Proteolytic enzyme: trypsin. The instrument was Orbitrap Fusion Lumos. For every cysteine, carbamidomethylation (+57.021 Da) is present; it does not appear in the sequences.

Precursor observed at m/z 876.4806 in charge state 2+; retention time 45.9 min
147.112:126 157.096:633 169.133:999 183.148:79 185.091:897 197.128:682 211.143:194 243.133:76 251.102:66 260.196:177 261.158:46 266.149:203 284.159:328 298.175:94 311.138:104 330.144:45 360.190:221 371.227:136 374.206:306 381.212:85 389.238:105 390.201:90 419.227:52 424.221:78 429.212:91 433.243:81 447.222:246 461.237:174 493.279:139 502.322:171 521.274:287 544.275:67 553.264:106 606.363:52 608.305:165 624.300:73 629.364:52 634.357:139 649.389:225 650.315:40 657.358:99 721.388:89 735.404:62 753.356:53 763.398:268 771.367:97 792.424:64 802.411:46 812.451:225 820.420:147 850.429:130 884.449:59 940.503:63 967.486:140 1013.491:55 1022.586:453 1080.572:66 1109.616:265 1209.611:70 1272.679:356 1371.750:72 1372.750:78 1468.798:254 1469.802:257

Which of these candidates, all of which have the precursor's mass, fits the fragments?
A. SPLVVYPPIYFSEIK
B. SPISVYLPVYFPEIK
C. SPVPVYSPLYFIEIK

C, that is, SPVPVYSPLYFIEIK. The counts of b and y ions that match are 5 for A, 5 for B and 15 for C.

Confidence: 0.99
Matched peaks: y1 147.112, a2 157.096, PV-CO internal 169.133, PL-CO internal 183.148, b2 185.091, PV internal 197.128, PL internal 211.143, IE internal 243.133, YS internal 251.102, y2 260.196, FI internal 261.158, b3-H2O 266.149, b3 284.159, SPL internal 298.175, YF internal 311.138, PVY internal 360.190, y3-H2O 371.227, PLY internal 374.206, b4 381.212, y3 389.238, FIE internal 390.201, LYF internal 424.221, PVYS internal 447.222, YSPL internal 461.237, y4 502.322, PLYF internal 521.274, PVYSP internal 544.275, YFIE internal 553.264, PLYFI internal 634.357, y5 649.389, PVYSPL internal 657.358, PLYFIE internal 763.398, y6 812.451, b9 940.503, y8 1022.586, y9 1109.616, y10 1272.679, y11 1371.750, y11 iso1 1372.750, y12 1468.798, y12 iso1 1469.802